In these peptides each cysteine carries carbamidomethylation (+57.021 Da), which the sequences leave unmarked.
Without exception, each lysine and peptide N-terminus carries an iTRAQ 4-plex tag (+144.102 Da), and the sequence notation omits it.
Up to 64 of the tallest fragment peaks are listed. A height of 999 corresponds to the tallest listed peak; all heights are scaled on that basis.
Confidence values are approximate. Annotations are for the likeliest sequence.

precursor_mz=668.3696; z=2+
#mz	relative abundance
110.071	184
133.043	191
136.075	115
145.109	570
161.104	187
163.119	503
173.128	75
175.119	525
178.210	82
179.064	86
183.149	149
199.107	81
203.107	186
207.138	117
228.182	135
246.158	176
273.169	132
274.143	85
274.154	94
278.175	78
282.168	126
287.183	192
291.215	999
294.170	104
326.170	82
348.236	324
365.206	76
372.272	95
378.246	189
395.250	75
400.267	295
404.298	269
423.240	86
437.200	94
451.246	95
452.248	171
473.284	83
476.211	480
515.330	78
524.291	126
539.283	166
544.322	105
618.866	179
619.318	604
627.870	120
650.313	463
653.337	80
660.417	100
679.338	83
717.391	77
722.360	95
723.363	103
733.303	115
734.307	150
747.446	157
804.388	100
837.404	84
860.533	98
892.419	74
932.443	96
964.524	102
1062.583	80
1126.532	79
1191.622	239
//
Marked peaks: 291.22 y1 +K, 404.30 y2 +I, 660.42 y5 +GAQ, 747.45 y6 +S, 860.53 y7 +L, 1062.58 y9 +SD, 274.15 b1 +E, 476.21 b3 +SD, 804.39 b7, 932.44 b8 +Q, 515.33 y3-NH3, 246.16 a1, 145.11 cleaved tag
Likeliest peptide: ESDLSGAQIK (very high, 99%)
Monoisotopic mass: 1334.7285 Da
Error: -2.9 ppm
Intensity explained: 29%
Protein: Lamin-B1 (Lmnb1, P14733)
Residues: 126-135
Observed mass: 1334.725 Da
Stretches of unproven order: S2-D3, G6-A7

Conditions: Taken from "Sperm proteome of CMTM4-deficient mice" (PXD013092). The origin of the sample is Mus musculus. Sample conditions: material: sperm; itraq mix: Cmtm4 knockout and wild type. The digestion used trypsin. The spectra were recorded on Q Exactive.